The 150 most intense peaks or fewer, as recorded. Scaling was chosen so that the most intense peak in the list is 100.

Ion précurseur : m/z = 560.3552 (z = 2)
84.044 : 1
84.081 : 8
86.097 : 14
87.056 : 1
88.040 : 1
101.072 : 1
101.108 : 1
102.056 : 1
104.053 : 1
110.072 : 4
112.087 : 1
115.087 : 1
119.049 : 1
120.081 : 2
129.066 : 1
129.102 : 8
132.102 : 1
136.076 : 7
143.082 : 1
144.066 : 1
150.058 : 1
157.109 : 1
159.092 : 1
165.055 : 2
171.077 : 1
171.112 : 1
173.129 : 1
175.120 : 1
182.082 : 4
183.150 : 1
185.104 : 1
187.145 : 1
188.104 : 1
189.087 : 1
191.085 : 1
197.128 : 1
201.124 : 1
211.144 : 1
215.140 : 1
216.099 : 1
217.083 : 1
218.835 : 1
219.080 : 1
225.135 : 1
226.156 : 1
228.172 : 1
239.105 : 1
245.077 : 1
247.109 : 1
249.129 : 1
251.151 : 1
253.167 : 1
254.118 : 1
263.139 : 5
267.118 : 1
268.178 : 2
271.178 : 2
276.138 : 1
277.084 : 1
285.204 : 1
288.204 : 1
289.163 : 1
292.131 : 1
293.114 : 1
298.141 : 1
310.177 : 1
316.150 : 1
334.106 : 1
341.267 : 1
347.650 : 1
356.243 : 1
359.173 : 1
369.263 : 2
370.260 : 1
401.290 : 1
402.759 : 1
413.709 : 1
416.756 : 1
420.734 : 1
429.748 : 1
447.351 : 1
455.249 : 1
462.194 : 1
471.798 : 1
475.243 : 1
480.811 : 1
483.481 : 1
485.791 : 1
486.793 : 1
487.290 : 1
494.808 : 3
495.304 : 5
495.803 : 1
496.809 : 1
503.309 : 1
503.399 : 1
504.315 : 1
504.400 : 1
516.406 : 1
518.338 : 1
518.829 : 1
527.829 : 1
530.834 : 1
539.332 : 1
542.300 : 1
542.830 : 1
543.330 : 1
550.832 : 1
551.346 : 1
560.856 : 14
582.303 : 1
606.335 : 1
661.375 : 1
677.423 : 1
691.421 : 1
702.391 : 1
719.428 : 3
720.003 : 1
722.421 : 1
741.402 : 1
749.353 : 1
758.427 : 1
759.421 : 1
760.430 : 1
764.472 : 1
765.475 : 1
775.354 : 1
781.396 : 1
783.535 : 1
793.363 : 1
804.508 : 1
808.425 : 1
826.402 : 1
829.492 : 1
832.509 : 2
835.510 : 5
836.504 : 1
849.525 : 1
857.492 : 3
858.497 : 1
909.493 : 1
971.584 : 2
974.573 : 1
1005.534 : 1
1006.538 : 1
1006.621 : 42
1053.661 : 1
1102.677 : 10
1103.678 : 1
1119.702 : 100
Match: KRASYILRL (very strong, 99%)
PTMs: none | Molecular formula: C51H90N16O12 | Calculated mass: 1118.6924 Da | Precursor error: +3.1 ppm | Cleavages seen: 6 of 8 | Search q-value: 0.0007 | Protein match: Serine/threonine-protein kinase SMG1 (SMG1, Q96Q15) | Stretches of unproven order: K1-R2, S4-Y5
Fragment matches: immonium K-NH3 at 84.081 | immonium L/I at 86.097 | a1 at 101.108 | immonium R-NH3 at 112.087 | y1 at 132.102 | immonium Y at 136.076 | b2-NH3 at 268.178 | y2-NH3 at 271.178 | b2 at 285.204 | y2 at 288.204 | b3 at 356.243 | y3 at 401.290 | b7++ at 416.756 | b8++ at 494.808 | prec-H2O++ at 551.346 | b5 at 606.335 | b6-NH3 at 702.391 | b6 at 719.428 | y6 at 764.472 | y6 13C at 765.475 | a7 at 804.508 | b7 at 832.509 | y7 at 835.510 | b8-NH3 at 971.584 | y8-NH3 at 974.573 | prec at 1119.702

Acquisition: Taxonomy: Homo sapiens. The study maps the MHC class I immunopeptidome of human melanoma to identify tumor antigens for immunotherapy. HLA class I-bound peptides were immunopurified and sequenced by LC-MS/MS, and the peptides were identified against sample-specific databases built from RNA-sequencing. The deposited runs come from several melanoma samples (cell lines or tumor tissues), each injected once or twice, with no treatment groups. Recorded for this sample: extract: MHC class I immunoprecipitated peptides. Was there a digestion step? No, the peptides were measured without protease treatment. Instrument for these spectra: orbitrap.